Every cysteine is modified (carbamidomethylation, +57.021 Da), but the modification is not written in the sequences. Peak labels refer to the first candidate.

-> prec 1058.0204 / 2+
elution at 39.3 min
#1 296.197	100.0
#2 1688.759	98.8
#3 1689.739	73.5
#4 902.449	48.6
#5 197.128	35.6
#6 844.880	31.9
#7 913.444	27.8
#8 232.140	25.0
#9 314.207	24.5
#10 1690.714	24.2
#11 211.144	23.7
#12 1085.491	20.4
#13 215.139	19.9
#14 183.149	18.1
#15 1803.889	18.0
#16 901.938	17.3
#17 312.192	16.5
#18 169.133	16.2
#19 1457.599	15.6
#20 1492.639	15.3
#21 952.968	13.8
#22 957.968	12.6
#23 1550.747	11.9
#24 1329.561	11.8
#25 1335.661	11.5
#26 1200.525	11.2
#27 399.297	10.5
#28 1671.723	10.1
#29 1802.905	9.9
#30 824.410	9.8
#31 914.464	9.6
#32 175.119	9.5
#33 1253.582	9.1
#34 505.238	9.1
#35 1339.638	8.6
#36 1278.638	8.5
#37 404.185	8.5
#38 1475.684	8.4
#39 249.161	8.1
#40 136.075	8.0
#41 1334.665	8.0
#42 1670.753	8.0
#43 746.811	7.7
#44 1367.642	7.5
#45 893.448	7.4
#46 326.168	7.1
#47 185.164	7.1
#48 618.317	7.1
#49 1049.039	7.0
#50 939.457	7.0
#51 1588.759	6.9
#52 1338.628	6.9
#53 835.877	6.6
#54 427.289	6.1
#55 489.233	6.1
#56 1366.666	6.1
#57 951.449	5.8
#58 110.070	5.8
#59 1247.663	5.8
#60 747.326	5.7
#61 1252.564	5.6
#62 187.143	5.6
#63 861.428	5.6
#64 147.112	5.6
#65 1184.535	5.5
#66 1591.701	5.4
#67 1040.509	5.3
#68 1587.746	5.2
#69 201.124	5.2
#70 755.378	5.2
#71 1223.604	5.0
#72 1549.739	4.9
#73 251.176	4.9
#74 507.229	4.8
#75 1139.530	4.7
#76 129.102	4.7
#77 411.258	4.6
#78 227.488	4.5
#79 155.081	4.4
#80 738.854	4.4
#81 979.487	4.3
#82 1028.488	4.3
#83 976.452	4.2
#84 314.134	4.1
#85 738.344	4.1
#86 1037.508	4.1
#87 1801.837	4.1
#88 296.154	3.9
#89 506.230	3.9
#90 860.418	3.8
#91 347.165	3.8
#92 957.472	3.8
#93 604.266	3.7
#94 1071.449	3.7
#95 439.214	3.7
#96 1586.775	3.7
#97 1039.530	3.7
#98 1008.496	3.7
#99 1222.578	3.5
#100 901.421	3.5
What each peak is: y1+ +R (175.119), y2+ +G (232.140), y3+ +N(deam) (347.165), y4+ +G (404.185), y5+ +T (505.238), y6+ +L (618.317), y7+ +H (755.378), y9+ +GT (913.444), y10+ +D (1028.488), y11+ +G (1085.491), y12+ +D (1200.525), y13+ +E (1329.561), y14+ +Y (1492.639), y14++ (746.811), y15+ +V (1591.701), y16+ +P (1688.759), y16++ (844.880), y17+ +I (1801.837), y17++ (901.421), b2+ +IT (215.139), b3+ +V (314.207), b4+ +I (427.289), y7-NH3+ (738.344), y10-NH3++ (506.230), y16-H2O+ (1670.753), y16-NH3+ (1671.723), y16-H2O++ (835.877), b2-H2O+ (197.128), b3-H2O+ (296.197), a2+ (187.143), a4+ (399.297), IP-CO internal (183.149), TV internal (201.124), IP internal (211.144), TVIP internal (411.258), PVYE internal (489.233), immonium H (110.070), immonium Y (136.075)
Candidate sequences:
- ITVIPVYEDGDGTHLTGN(deam)GR [almost certain]
Chemical formula: C91H143N25O33; Calculated monoisotopic mass: 2114.0280 Da; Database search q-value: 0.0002; Protein: Collagen alpha-1(XII) chain (COL12A1, F1N401); Location: 2095-2114; Species: Bos taurus

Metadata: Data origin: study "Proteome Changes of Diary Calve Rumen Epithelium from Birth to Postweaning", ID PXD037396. Sample origin: Bos taurus. Rumen epithelium ground in liquid nitrogen, lysed in urea buffer, reduced, alkylated, acetone precipitated, trypsin digested and C18 desalted. Label-free nanoLC-MS/MS on a C18 column with a Q Exactive HF, data-dependent top-40 HCD. Experimental condition: strain: Holstein; material: rumen epithelium. The protease used was trypsin. Fragmentation was carried out by HCD, with Q Exactive HF as the instrument.